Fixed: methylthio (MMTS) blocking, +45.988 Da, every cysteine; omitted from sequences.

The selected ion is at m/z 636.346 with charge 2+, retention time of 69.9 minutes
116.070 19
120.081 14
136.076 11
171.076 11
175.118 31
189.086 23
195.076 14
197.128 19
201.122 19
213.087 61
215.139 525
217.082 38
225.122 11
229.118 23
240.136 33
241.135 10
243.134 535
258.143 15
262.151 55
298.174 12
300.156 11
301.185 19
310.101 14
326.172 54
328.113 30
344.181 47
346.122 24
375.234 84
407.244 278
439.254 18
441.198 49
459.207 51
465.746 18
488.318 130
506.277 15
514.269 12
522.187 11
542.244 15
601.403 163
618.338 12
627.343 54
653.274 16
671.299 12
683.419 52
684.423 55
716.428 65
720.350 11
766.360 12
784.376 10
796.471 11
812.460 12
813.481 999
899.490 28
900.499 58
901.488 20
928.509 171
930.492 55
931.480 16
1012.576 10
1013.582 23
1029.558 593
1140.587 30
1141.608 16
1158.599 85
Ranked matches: {"LETDPDIIISR": 0.99}
PTMs: none | Calculated monoisotopic mass: 1270.6769 Da | Intensity explained: 87% | Bond coverage: 10 of 10 | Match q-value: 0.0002 | Protein match: Phosphopantothenate--cysteine ligase (Ppcs, D4A6X7) | Neutral mass: 1270.677 Da
Identified fragments: 175.12 y1, 189.09 TD-CO internal, 201.12 IS internal, 213.09 DP internal, 215.14 a2, 217.08 TD internal, 225.12 b2-H2O, 229.12 DI internal, 243.13 b2, 262.15 y2, 326.17 b3-H2O, 328.11 DPD internal, 344.18 b3, 346.12 ETD internal, 375.23 y3, 407.24 y7++, 439.25 PDII internal, 441.20 b4-H2O, 459.21 b4, 488.32 y4, 506.28 y9-H2O++, 601.40 y5, 627.34 parent-H2O++, 653.27 b6-H2O, 716.43 y6, 766.36 b7-H2O, 784.38 b7, 813.48 y7, 928.51 y8, 1029.56 y9, 1140.59 y10-H2O, 1158.60 y10

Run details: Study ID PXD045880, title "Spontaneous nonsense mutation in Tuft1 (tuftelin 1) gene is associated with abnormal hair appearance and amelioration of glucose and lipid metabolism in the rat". The sample comes from Rattus norvegicus. Recorded for this sample: strain: BXH6 recombinant inbred; material: liver; genotype: Tuft1 nonsense mutant. Peptides were generated by digestion with trypsin. The instrument was Orbitrap Exploris 480, and the fragmentation method was HCD.